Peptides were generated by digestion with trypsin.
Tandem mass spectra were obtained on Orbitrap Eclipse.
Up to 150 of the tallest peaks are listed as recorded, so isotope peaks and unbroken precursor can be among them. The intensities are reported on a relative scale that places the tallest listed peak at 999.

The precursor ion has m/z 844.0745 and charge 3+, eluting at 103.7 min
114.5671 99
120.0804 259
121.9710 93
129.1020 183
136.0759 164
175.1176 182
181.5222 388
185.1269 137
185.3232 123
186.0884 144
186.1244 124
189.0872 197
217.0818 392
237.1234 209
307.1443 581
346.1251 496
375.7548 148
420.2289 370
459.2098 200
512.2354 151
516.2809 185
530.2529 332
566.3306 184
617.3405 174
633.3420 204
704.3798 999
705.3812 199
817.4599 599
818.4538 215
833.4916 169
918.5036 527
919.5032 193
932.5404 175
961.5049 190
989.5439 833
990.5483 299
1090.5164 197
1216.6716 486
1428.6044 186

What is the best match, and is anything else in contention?
SEELAFEYC(cam)NAGGIATIANVIC(cam)K [99%]

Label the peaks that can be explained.
imm(F) = 120.0804, y1-H2O = 129.1020, imm(Y) = 136.0759, LA internal = 185.1269, NA internal = 186.0884, a2 = 189.0872, b2 = 217.0818, y2 = 307.1443, b3 = 346.1251, y3 = 420.2289, b4 = 459.2098, b5-H2O = 512.2354, b5 = 530.2529, y5 = 633.3420, y6 = 704.3798, y6 iso1 = 705.3812, y7 = 817.4599, y8 = 918.5036, y8 iso1 = 919.5032, y9 = 989.5439, y9 iso1 = 990.5483, y12 = 1216.6716

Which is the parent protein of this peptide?
Anonymous antigen-1, putative (TGME49_312630, S8ERI9), residues 2232 to 2254.

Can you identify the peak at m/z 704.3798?
The m/z 704.3798 peak is y6, meaning the last 6 residues (ANVICK), charge 1+.